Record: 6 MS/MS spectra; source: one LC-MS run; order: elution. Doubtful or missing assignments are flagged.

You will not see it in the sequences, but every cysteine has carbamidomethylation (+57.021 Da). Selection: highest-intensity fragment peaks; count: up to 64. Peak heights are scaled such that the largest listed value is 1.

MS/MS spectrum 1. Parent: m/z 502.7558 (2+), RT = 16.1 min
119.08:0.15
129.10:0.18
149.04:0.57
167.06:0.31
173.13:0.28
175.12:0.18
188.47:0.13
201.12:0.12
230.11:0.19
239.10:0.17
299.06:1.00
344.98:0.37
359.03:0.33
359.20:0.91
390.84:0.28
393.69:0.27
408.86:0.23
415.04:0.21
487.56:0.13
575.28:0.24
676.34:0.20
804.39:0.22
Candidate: VTQTTDPSR
Assignment confidence: firm, 99%
Theoretical neutral mass: 1003.4934 Da
Protein match: Seizure 6-like protein 2 (SEZ6L2, Q6UXD5)
Organism: Homo sapiens
Marked peaks: 175.12 (y1), 359.20 (y3), 575.28 (y5), 676.34 (y6), 804.39 (y7), 201.12 (b2), 393.69 (y7-18^2), 173.13 (a2)

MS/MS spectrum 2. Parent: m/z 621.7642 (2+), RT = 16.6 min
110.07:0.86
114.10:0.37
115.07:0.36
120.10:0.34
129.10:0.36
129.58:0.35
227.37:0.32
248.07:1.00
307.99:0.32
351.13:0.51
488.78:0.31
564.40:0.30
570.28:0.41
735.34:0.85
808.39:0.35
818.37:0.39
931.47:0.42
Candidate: SCIM[+15.9949]NSGASGSR
Assignment confidence: tentative, 60%
Marked peaks: 735.34 (y8), 248.07 (b2), 818.37 (y9-64)

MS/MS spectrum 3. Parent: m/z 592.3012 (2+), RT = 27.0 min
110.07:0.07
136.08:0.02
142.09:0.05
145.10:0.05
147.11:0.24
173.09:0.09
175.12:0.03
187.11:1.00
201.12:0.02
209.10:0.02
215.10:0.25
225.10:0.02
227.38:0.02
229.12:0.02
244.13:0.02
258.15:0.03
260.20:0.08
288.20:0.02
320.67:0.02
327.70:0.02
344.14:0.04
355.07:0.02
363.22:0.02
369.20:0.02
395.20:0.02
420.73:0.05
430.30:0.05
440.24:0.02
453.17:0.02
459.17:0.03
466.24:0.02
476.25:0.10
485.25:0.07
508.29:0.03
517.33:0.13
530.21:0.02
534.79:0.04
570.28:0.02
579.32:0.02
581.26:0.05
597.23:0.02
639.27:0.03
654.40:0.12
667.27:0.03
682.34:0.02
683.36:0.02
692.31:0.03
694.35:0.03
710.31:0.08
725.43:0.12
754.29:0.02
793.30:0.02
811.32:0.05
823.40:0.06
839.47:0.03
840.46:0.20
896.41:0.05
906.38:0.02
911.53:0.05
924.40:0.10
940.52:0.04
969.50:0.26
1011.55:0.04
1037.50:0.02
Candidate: DVEDAHSGLLK
Assignment confidence: firm, 99%
Theoretical neutral mass: 1182.5881 Da
Protein match: N-acetylglucosamine-1-phosphotransferase subunits alpha/beta (GNPTAB, Q3T906)
Organism: Homo sapiens
Marked peaks: 147.11 (y1), 260.20 (y2), 430.30 (y4), 517.33 (y5), 654.40 (y6), 327.70 (y6^2), 725.43 (y7), 363.22 (y7^2), 840.46 (y8), 420.73 (y8^2), 969.50 (y9), 485.25 (y9^2), 534.79 (y10^2), 215.10 (b2), 344.14 (b3), 459.17 (b4), 530.21 (b5), 667.27 (b6), 754.29 (b7), 811.32 (b8), 924.40 (b9), 1037.50 (b10), 476.25 (y9-18^2), 793.30 (b8-18), 906.38 (b9-18), 187.11 (a2), 639.27 (a6), 896.41 (a9), 201.12 (internal VE-28), 209.10 (internal AH), 225.10 (internal HS), 229.12 (internal VE), 258.15 (internal SGL), 395.20 (internal HSGL), 453.17 (internal EDAH), 110.07 (Imm-H)

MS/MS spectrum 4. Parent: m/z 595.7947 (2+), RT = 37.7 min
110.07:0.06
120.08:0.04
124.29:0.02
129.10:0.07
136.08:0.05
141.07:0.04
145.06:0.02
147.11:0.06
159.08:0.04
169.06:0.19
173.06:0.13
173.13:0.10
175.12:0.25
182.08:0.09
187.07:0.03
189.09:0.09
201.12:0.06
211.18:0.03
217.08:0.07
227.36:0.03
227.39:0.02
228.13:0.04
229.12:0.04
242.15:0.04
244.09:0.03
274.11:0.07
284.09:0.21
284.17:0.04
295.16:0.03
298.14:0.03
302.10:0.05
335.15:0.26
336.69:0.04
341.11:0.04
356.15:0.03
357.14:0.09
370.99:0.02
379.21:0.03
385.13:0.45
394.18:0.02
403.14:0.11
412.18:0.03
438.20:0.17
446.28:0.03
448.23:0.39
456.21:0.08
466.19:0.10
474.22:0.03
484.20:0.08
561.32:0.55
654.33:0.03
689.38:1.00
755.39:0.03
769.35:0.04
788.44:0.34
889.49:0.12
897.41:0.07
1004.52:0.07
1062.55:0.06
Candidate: EGDTVQLLCR
Assignment confidence: firm, 99%
Theoretical neutral mass: 1189.5761 Da
Protein match: Basal cell adhesion molecule (BCAM, P50895)
Organism: Homo sapiens
Marked peaks: 175.12 (y1), 335.15 (y2), 448.23 (y3), 561.32 (y4), 689.38 (y5), 788.44 (y6), 889.49 (y7), 1004.52 (y8), 187.07 (b2), 302.10 (b3), 403.14 (b4), 169.06 (b2-18), 284.09 (b3-18), 385.13 (b4-18), 484.20 (b5-18), 159.08 (a2), 274.11 (a3), 145.06 (internal GD-28), 173.06 (internal GD), 173.13 (internal TV-28), 189.09 (internal DT-28), 201.12 (internal TV), 217.08 (internal DT), 228.13 (internal VQ), 242.15 (internal QL)

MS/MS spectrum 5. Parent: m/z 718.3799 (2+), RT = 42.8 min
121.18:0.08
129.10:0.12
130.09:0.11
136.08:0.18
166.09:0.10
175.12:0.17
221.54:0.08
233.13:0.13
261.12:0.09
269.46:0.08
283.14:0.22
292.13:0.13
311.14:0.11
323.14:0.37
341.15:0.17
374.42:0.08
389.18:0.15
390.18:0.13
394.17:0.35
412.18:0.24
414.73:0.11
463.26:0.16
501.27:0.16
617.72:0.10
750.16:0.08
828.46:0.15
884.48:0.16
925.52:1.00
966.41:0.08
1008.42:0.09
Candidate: [-17.0265]-QAGTAVPPDVQTLR
Assignment confidence: good, 90%
Theoretical neutral mass: 1434.7467 Da
Protein match: Coiled-coil domain-containing protein 22 (CCDC22, O60826)
Organism: Homo sapiens
Marked peaks: 175.12 (y1), 828.46 (y7), 414.73 (y7^2), 925.52 (y8), 463.26 (y8^2), 341.15 (b4), 412.18 (b5), 323.14 (b4-18), 394.17 (b5-18)

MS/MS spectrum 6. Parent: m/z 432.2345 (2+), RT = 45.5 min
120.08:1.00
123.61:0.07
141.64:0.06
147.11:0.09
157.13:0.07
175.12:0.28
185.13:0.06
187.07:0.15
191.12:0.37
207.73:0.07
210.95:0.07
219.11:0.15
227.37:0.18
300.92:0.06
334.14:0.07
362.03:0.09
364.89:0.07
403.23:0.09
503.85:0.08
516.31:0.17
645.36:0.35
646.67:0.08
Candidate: AFEILDR
Assignment confidence: good, 90%
Could also be: FAELLDR [speculative, 5%]
Theoretical neutral mass: 862.4549 Da
Protein match: Kinesin-like protein KIF16B (KIF16B, Q96L93)
Organism: Homo sapiens
Marked peaks, taking the likeliest candidate: 175.12 (y1), 403.23 (y3), 516.31 (y4), 645.36 (y5), 219.11 (b2), 191.12 (a2), 120.08 (Imm-F)

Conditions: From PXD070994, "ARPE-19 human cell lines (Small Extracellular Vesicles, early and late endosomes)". Source organism: Homo sapiens. Experimental condition: strain: ARPE-19; material: late endosomes; genotype: wild type. The protease used was trypsin. Mass spectrometer: Q Exactive HF.